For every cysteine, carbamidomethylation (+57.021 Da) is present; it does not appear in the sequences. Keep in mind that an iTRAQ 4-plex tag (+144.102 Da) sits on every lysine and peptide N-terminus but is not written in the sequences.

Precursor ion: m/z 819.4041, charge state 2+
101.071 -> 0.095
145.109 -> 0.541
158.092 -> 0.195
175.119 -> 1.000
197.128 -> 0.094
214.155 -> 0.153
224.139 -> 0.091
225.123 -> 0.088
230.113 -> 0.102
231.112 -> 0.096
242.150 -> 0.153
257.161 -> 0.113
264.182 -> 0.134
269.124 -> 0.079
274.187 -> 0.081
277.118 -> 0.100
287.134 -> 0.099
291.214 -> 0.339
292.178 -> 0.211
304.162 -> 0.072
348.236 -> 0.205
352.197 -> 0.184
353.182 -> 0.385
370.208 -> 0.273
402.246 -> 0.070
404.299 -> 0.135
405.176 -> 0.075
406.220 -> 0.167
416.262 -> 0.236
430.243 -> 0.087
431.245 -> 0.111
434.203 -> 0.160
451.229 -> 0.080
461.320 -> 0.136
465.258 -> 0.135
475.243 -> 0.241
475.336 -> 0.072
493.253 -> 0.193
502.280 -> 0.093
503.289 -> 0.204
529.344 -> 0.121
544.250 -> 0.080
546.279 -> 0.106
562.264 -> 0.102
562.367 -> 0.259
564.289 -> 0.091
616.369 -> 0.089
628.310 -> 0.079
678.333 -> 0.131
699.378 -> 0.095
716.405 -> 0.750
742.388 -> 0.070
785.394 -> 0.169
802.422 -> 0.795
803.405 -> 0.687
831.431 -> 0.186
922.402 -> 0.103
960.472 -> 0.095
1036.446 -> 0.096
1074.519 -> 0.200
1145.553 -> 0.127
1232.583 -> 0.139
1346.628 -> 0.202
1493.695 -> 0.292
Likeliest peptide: FNSANEDNVTQVR [secure]
Formula: C65[13C]3H108N21[15N]O25
Calculated monoisotopic mass: 1636.7927 Da
Cleavages seen: 12 of 12
Protein match: Catalase (Cat, P24270)
Species: Mus musculus
Assigned peaks: 175.12 is y1 +R | 274.19 is y2 +V | 402.25 is y3 +Q | 503.29 is y4 +T | 716.41 is y6 +NV | 831.43 is y7 +D | 960.47 is y8 +E | 1074.52 is y9 +N | 1145.55 is y10 +A | 1232.58 is y11 +S | 1346.63 is y12 +N | 292.18 is b1 +F | 406.22 is b2 +N | 493.25 is b3 +S | 564.29 is b4 +A | 678.33 is b5 +N | 922.40 is b7 +ED | 1036.45 is b8 +N | 158.09 is y1-NH3 | 257.16 is y2-NH3 | 699.38 is y6-NH3 | 475.24 is b3-H2O | 546.28 is b4-H2O | 264.18 is a1 | 465.26 is a3 | 230.11 is TQ internal | 101.07 is Imm-Q | 145.11 is cleaved tag

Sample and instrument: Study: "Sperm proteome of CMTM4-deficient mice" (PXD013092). The biological material was derived from Mus musculus. Recorded for this sample: material: sperm; itraq mix: Cmtm4 knockout and wild type. Proteins were digested with trypsin. Which instrument? Q Exactive.